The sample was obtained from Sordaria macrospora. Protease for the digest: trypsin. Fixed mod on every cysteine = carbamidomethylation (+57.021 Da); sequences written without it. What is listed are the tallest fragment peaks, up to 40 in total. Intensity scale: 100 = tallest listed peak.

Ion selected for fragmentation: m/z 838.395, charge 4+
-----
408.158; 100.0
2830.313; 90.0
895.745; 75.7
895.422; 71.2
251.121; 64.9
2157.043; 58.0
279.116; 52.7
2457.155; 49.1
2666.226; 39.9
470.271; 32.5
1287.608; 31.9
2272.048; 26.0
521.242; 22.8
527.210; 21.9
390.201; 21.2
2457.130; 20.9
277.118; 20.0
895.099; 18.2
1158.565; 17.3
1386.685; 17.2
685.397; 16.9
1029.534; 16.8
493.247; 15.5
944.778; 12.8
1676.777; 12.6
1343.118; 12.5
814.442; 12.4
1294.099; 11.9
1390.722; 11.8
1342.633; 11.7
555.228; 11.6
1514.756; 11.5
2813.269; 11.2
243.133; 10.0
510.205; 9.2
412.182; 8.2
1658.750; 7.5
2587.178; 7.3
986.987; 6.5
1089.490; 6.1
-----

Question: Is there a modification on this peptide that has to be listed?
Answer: No reportable modification.

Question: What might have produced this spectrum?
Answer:
* MFEIFPEGQDGQEEAQKVEESQESKPTPR, 0.99

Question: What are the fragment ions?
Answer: 408.16 is b3 | 2830.31 is y25 | 251.12 is a2 | 2157.04 is y19 | 279.12 is b2 | 2457.16 is y22 | 2666.23 is y24-NH3 | 470.27 is y4 | 1287.61 is y11 | 2272.05 is y20 | 521.24 is b4 | 527.21 is internal-PEGQD | 390.20 is internal-FEI | 277.12 is internal-FE | 1158.57 is y10 | 1386.69 is y12 | 685.40 is y6 | 1029.53 is y9 | 493.25 is a4 | 814.44 is y7 | 2813.27 is y25-NH3 | 243.13 is internal-EI | 412.18 is internal-PEGQ

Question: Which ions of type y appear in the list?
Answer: y4, y6, y7, y9, y10, y11, y12, y19, y20, y22 and y25.